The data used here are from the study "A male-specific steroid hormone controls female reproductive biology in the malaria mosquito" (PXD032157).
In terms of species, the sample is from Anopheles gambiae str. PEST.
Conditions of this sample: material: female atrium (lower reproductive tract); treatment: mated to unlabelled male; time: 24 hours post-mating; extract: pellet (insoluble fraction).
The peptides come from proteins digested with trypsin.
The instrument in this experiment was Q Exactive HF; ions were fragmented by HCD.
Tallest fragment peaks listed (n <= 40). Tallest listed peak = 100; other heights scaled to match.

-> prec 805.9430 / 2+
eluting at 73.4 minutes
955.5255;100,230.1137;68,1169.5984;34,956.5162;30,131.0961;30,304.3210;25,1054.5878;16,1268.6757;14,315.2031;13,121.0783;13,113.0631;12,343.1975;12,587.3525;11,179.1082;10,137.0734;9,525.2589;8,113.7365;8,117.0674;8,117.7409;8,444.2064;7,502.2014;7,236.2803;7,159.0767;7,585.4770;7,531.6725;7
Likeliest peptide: TGAIVDVPVGDEILGR, probability 90%
Molecular formula: C70H119N19O24
Mass error: +2.4 ppm
Matched intensity: 51%
Cleavages seen: 6 of 15
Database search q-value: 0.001
Protein: ATP synthase subunit alpha (1274812, Q7PHI8)
Protein's organism: Anopheles gambiae
Peak annotations: 159.0767 -> b2; 230.1137 -> b3; 315.2031 -> a4; 343.1975 -> b4; 587.3525 -> y5; 955.5255 -> y9; 1054.5878 -> y10; 1268.6757 -> y12